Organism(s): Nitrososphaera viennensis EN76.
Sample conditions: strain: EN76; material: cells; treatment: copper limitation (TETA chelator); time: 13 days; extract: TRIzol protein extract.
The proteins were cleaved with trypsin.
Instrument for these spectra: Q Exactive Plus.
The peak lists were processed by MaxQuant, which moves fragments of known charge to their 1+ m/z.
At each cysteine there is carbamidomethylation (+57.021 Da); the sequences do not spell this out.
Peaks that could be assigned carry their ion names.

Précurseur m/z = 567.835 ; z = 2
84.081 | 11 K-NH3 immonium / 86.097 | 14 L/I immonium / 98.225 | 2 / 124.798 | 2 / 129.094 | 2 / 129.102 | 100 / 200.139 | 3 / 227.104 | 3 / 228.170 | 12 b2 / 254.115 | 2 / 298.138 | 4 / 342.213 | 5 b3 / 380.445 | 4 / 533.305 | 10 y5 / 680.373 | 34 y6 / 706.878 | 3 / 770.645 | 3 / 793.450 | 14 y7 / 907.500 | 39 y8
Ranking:
1) VKNIFGITSR 90%
PTMs: none
Molecular formula: C51H87N15O14
Backbone bonds with an ion: 4 of 9
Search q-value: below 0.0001
From protein: Methionine aminopeptidase (map, A0A060HI78)
Taxon: Nitrososphaera viennensis
Measured neutral mass: 1133.655 Da